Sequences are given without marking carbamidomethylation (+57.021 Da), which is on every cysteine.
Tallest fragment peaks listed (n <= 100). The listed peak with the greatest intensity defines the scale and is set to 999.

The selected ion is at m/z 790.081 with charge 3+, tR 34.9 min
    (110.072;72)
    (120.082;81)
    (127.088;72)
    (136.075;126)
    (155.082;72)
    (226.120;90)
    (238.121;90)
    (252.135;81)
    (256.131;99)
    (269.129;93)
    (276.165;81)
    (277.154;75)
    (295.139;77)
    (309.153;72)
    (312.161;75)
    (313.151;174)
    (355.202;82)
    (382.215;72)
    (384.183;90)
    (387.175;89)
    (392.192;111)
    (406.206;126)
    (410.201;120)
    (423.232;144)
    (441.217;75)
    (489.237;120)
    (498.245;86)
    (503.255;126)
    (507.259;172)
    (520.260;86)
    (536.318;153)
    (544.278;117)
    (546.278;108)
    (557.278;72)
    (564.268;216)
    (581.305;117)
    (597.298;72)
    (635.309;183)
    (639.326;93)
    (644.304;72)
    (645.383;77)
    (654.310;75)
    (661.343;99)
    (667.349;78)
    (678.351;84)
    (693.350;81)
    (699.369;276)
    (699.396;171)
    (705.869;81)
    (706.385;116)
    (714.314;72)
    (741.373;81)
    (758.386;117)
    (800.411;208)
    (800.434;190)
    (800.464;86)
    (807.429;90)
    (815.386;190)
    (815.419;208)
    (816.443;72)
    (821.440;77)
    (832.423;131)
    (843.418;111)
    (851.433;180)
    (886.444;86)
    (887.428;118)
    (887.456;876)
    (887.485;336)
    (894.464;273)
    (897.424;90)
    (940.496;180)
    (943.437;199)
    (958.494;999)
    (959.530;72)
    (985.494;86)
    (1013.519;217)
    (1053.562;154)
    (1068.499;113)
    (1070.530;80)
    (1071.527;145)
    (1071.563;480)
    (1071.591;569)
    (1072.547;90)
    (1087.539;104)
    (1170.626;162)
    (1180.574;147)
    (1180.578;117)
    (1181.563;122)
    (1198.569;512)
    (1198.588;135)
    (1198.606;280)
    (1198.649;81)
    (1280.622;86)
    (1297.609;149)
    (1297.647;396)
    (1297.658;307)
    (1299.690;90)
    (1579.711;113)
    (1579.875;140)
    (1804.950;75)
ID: GPTGPPGPPGPTGQVLASTYLFTR
Confidence: 99%
Alternatives: none found
Molecular formula: C108H166N28O32
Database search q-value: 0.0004
Peaks accounted for: 276.165 y2 +TR, 423.232 y3 +F, 536.318 y4 +L, 699.396 y5 +Y, 800.434 y6 +T, 887.456 y7 +S, 958.494 y8 +A, 1071.591 y9 +L, 1804.950 y17, 155.082 b2 +GP, 256.131 b3 +T, 313.151 b4 +G, 410.201 b5 +P, 507.259 b6 +P, 564.268 b7 +G, 661.343 b8 +P, 758.386 b9 +P, 815.419 b10 +G, 1013.519 b12 +PT, 1070.530 b13 +G, 1198.588 b14 +Q, 1297.658 b15 +V, 406.206 y3-NH3, 940.496 y8-H2O, 1053.562 y9-H2O, 238.121 b3-H2O, 295.139 b4-H2O, 392.192 b5-H2O, 489.237 b6-H2O, 546.278 b7-H2O, 894.464 b11-H2O, 1180.574 b14-H2O, 1181.563 b14-NH3, 1280.622 b15-NH3, 127.088 a2, 252.135 internal GPP, 277.154 internal YL, 120.082 immonium F, 136.075 immonium Y

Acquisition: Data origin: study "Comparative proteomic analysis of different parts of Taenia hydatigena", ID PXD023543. The specimen is from Taenia hydatigena. Enzyme: trypsin. Instrument | TripleTOF 5600.